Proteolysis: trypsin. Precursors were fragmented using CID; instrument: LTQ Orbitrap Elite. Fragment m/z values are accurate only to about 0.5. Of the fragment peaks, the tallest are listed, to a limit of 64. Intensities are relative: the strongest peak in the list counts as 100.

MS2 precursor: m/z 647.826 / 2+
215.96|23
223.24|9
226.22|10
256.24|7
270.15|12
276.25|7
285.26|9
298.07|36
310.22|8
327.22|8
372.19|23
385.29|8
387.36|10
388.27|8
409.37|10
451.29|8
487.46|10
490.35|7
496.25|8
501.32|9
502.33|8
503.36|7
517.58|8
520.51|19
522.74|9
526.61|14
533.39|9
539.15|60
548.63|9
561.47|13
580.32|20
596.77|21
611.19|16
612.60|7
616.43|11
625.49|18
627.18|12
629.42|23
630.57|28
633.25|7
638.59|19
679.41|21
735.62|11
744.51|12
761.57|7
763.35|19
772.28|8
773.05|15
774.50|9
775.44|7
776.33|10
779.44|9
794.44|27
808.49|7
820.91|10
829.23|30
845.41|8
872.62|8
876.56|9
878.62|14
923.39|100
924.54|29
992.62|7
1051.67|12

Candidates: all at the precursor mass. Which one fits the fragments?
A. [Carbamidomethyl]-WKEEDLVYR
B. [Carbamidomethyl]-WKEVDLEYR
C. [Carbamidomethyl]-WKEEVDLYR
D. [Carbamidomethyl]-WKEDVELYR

[Carbamidomethyl]-WKEDVELYR (D).

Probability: 0.85
Explained peaks: 372.19 = b2, 451.29 = y3, 501.32 = b3, 580.32 = y4, 616.43 = b4, 679.41 = y5, 794.44 = y6, 923.39 = y7, 924.54 = y7 13C, 1051.67 = y8